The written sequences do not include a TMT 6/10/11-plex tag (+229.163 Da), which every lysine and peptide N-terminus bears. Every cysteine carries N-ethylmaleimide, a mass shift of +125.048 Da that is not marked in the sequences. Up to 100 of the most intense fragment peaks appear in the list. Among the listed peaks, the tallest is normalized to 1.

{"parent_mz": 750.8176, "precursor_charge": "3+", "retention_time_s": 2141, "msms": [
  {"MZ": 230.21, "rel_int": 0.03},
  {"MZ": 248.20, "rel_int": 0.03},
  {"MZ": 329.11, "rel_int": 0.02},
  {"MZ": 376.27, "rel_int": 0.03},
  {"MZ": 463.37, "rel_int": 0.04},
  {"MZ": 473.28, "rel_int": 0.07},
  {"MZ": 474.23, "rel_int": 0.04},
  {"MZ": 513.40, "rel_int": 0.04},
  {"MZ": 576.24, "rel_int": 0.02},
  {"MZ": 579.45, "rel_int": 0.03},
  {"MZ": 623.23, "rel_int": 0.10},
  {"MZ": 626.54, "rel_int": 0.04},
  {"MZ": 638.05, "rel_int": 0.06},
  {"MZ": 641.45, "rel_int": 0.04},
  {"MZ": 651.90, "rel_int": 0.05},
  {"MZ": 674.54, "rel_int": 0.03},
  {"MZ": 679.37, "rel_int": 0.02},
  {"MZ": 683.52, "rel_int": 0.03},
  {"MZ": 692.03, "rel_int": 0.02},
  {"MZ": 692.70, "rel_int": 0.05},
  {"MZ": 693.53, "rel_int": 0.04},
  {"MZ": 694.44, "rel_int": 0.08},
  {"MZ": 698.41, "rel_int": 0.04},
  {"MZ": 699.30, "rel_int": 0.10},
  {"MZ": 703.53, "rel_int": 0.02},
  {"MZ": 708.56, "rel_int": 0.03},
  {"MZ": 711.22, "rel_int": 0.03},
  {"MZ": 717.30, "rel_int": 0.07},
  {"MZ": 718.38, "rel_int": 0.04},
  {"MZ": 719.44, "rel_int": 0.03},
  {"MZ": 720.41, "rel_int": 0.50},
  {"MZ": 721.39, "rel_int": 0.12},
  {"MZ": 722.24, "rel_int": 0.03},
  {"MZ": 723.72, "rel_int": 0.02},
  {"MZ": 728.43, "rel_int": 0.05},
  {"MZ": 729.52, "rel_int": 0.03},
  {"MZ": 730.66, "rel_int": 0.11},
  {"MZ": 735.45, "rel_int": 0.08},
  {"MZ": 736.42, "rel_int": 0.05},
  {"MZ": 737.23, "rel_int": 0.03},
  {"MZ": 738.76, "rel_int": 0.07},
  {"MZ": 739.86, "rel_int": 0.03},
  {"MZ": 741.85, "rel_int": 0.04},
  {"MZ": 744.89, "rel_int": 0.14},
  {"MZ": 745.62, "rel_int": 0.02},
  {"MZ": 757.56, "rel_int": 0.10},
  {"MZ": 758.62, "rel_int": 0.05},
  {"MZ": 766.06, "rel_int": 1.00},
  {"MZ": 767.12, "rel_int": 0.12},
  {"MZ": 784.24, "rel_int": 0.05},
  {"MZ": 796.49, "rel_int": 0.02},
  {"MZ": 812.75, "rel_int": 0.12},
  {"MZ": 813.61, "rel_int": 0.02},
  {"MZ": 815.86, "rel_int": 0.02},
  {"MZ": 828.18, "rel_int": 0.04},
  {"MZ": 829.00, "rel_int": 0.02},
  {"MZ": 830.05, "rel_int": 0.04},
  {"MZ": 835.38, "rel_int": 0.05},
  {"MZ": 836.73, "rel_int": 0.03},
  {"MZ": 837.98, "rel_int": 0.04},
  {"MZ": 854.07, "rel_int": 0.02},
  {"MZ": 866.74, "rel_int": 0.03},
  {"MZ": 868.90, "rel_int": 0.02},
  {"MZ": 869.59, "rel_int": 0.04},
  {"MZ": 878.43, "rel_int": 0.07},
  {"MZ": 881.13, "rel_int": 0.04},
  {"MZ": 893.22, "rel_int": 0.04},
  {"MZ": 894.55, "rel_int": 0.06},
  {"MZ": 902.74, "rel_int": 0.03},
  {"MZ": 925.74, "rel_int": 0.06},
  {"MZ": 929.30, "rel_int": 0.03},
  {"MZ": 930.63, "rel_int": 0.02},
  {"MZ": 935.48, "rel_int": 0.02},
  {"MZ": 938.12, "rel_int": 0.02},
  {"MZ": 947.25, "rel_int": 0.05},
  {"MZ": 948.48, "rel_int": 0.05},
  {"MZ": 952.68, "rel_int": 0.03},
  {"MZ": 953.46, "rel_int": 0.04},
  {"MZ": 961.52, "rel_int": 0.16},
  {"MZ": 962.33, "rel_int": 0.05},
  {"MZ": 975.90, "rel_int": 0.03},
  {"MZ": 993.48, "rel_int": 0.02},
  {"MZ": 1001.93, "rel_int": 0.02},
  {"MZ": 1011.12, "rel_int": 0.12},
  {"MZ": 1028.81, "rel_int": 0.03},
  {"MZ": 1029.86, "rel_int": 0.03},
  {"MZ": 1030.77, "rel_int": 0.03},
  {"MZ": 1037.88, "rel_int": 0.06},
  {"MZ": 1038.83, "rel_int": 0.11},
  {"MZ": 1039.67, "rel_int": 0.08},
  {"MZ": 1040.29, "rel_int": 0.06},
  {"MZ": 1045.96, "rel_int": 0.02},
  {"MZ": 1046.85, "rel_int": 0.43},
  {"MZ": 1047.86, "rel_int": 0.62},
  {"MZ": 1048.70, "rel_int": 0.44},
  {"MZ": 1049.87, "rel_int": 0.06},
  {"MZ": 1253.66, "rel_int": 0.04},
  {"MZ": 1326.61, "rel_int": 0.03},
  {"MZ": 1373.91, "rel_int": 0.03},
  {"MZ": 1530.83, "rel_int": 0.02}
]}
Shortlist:
1. VHLRPLKLDGSLSK	confident, 99%
Elemental formula: C94[13C]12H183N24[15N]3O25
Intensity explained: 33%
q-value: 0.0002
Protein's organism: Mus musculus
Neutral mass: 2249.431 Da
Residues the ladder does not order: P5-L8, G10-L12
Peak assignments:
| m/z | ion |
|---|---|
| 329.11 | b1 |
| 376.27 | y1 |
| 463.37 | y2 |
| 579.45 | b3 |
| 699.30 | b8-H2O++ |
| 708.56 | b8++ |
| 720.41 | y5 |
| 721.39 | y5 iso1 |
| 735.45 | b4 |
| 736.42 | b4 iso1 |
| 744.89 | parent-H2O+++ |
| 766.06 | b9++ |
| 835.38 | y6 |
| 836.73 | y11++ |
| 893.22 | y12++ |
| 938.12 | b13++ |
| 961.52 | y13++ |

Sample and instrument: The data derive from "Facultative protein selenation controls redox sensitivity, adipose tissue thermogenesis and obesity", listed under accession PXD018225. The sample originates from Mus musculus. Proteins were cut into peptides with trypsin. Spectra were acquired by CID fragmentation; the instrument was LTQ Orbitrap Velos. Low-resolution MS/MS; allow 0.5 m/z on fragment masses.